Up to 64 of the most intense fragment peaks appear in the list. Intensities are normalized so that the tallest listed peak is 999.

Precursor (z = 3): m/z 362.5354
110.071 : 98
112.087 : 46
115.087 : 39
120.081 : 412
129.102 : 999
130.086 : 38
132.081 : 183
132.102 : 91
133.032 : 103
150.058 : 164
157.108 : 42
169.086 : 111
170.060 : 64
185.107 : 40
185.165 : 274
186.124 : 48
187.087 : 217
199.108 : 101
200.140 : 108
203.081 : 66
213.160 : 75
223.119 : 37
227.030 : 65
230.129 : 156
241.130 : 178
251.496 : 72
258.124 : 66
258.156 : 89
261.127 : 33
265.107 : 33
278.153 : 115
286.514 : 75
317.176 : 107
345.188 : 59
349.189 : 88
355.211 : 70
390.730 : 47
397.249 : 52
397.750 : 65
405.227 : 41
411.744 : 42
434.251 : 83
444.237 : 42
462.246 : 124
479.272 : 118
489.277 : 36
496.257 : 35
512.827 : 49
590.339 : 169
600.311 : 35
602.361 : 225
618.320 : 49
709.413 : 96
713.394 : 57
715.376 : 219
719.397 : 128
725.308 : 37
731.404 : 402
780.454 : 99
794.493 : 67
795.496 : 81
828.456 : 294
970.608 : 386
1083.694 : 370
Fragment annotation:
150.058  y1
278.153  y2
349.189  y3
496.257  y4
828.456  y7
258.156  b2
405.227  b3
462.246  b4
590.339  b5
261.127  y2-NH3
241.130  b2-NH3
444.237  b4-H2O
719.397  b6-H2O
434.251  a4
112.087  immonium R-NH3
120.081  immonium F
Rank 1: TRFGKFAKM, firm
Molecular formula: C50H80N14O11S | Calculated monoisotopic mass: 1084.5852 Da | Matched intensity: 25% | Bonds covered: 7 of 8 | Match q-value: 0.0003 | Protein's organism: Homo sapiens | Measured neutral mass: 1084.584 Da

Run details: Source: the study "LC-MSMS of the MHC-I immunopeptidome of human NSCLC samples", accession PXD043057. Biological source: Homo sapiens. Recorded for this sample: material: lung tumor tissue; clinical group: non-small cell lung carcinoma; extract: MHC class I immunoprecipitation (W6/32), eluted peptides. No protease was used to prepare these peptides. MS/MS acquired on orbitrap.